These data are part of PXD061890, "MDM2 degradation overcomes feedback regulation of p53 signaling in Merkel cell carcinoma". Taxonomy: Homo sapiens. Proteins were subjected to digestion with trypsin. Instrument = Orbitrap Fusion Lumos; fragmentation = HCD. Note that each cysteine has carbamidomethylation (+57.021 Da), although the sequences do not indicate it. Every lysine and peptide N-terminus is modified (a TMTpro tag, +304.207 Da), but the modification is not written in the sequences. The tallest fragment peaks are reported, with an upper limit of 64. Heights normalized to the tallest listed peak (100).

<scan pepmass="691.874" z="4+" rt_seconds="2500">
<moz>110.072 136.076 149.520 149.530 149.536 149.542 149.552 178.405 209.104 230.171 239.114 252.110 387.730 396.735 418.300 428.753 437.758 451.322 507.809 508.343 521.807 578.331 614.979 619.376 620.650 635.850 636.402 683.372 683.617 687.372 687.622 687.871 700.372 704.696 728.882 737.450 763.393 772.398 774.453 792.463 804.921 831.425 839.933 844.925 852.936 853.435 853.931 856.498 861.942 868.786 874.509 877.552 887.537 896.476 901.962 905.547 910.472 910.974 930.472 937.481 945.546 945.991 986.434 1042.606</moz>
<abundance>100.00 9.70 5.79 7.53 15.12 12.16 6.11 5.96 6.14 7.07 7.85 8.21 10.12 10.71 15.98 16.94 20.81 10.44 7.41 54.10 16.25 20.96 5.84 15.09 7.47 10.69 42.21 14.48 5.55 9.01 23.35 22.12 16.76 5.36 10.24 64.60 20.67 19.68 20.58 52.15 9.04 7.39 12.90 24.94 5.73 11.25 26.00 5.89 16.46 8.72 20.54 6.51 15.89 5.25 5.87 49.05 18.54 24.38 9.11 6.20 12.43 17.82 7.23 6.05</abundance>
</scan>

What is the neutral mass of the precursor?
2763.467 Da [(m/z − 1.00728) × 4].

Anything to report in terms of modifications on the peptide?
No.

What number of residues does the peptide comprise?
It contains 19 residues.

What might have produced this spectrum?
1) LCLTLHNNEGSYLAHTQGK (confidence 0.99)

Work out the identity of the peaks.
110.07 [immonium H] | 136.08 [immonium Y] | 209.10 [internal AH] | 239.11 [internal HT] | 252.11 [internal HN] | 418.30 [b1] | 428.75 [y5-H2O^2+] | 437.76 [y5^2+] | 451.32 [y1] | 508.34 [y2] | 521.81 [b6^2+] | 578.33 [b2] | 619.38 [y3-NH3] | 620.65 [y14^3+] | 635.85 [b8^2+] | 636.40 [y3] | 683.37 [y10^2+] | 687.37 [parent-H2O^4+] | 687.62 [parent-NH3^4+] | 687.87 [parent-NH3^4+ isotope] | 700.37 [b9^2+] | 728.88 [b10^2+] | 737.45 [y4] | 763.39 [b11-H2O^2+] | 772.40 [b11^2+] | 774.45 [b4-H2O] | 792.46 [b4] | 804.92 [y12^2+] | 844.93 [b12-H2O^2+] | 852.94 [y13-H2O^2+] | 853.44 [y13-NH3^2+] | 853.93 [b12^2+] | 856.50 [y5-H2O] | 861.94 [y13^2+] | 874.51 [y5] | 877.55 [a5] | 887.54 [b5-H2O] | 901.96 [b13-NH3^2+] | 905.55 [b5] | 910.47 [b13^2+] | 910.97 [b13^2+ isotope] | 930.47 [y14^2+] | 937.48 [b14-NH3^2+] | 945.55 [y6] | 945.99 [b14^2+] | 1042.61 [b6]